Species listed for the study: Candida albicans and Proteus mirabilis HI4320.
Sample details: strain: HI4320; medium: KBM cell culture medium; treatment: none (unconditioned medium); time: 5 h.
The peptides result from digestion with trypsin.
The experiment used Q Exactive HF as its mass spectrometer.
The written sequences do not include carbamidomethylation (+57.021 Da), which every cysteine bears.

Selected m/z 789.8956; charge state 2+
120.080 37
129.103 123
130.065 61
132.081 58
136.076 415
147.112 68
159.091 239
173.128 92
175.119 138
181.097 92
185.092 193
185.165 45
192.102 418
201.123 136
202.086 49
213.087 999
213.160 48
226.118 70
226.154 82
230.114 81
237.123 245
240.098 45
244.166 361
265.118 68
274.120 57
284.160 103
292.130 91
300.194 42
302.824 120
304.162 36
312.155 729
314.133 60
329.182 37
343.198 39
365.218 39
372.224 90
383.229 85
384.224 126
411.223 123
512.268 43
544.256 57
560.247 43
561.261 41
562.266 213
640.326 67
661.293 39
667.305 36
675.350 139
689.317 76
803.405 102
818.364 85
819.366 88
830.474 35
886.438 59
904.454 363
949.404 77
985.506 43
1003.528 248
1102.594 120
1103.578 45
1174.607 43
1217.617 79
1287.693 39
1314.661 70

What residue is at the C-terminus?
Lysine, i.e. K.

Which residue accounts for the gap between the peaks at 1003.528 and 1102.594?
The spacing of 99.066 matches valine (V), whose residue mass is 99.068.

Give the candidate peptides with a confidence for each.
1) YTPDVVTQICGTPK - secure

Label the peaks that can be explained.
- y1-H2O, 129.103
- imm Y, 136.076
- y1, 147.112
- y2-H2O, 226.154
- a2, 237.123
- y2, 244.166
- b2, 265.118
- internal-VVT, 300.194
- internal-PDV, 312.155
- internal-TPD, 314.133
- internal-VTQ, 329.182
- internal-TQI, 343.198
- y4-H2O, 384.224
- internal-PDVV, 411.223
- internal-PDVVT, 512.268
- y5-H2O, 544.256
- y5, 562.266
- internal-PDVVTQ, 640.326
- y6, 675.350
- y7, 803.405
- b8-H2O, 886.438
- b8, 904.454
- y9-H2O, 985.506
- y9, 1003.528
- y10, 1102.594
- y11, 1217.617
- y12, 1314.661
Apparently also in the isolation window: IGETHEGSATMDWMEQEQER, charge 3, m/z 788.67; its peaks: y1 175.119, y2 304.162, y4 561.261, b6 667.305, y5 689.317, y6 818.364, y7 949.404